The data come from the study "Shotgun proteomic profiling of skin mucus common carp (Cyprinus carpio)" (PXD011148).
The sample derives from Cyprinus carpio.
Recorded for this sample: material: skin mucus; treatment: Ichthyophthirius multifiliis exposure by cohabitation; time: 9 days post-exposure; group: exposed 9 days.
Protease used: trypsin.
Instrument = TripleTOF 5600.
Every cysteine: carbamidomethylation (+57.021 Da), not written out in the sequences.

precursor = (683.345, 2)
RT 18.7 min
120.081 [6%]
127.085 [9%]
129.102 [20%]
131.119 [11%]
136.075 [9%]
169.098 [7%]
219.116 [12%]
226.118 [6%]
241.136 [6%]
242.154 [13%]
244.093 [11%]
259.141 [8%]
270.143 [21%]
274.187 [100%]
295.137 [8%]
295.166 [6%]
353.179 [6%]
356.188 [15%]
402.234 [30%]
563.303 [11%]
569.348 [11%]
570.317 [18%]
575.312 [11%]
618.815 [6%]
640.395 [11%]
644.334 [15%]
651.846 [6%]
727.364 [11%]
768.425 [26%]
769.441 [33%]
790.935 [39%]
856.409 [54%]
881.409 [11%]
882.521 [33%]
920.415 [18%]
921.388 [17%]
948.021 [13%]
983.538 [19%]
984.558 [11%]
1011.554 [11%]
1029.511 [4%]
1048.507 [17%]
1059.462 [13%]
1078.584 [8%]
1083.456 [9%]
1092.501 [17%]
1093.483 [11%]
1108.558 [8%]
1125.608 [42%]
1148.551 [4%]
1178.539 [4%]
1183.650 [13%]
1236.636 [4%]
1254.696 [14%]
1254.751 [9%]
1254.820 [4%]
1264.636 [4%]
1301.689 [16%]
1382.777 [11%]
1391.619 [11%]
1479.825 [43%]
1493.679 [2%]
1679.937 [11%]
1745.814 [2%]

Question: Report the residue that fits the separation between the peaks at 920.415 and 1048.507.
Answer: Delta = 128.092; match: lysine (K) (residue mass 128.095).

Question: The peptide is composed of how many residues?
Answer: A total of 12 residues.

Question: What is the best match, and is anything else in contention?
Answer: FAVKEM(+15.99)GTPDVR (prob. 0.99)

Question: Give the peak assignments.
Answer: 120.08: Imm-F, 219.12: b2, 274.19: y2, 575.31: b5, 644.33: y6, 856.41: y8-CH4SO, 920.42: y8, 1048.51: y9, 1092.50: b10

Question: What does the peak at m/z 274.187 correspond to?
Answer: The peak at m/z 274.187 belongs to y2, i.e. the last 2 residues (VR), charge 1+.

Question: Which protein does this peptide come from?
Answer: Large ribosomal subunit protein eL31 (A0A8C1QSH4), residues 102 to 113; number of other genes with the same peptide: 10.

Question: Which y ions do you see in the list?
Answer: y2, y6, y8 and y9.

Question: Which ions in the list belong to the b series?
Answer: b2, b5 and b10.